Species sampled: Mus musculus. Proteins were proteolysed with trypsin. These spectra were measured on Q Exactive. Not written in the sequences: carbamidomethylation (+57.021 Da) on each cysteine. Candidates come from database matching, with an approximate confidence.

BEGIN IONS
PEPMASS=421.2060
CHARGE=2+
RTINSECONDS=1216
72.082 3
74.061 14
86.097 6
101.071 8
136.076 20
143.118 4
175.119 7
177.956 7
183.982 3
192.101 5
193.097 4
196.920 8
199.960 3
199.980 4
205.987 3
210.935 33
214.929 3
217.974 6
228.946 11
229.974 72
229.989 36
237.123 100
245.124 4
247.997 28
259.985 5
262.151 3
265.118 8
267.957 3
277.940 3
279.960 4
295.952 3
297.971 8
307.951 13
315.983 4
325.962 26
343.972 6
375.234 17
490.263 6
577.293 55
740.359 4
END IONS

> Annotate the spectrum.
175.119 is y1 +R, 262.151 is y2 +S, 375.234 is y3 +L, 490.263 is y4 +D, 577.293 is y5 +S, 740.359 is y6 +Y, 265.118 is b2 +TY, 245.124 is y2-17, 74.061 is a1, 237.123 is a2, 86.097 is imm. L/I, 136.076 is imm. Y

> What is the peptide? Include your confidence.
TYSDLSR
ID confidence: almost certain

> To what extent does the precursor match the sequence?
By calculation the m/z is 421.2061, which means an error of -0.4 ppm.

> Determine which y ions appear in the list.
y1, y2, y3, y4, y5 and y6.

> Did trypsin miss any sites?
Zero.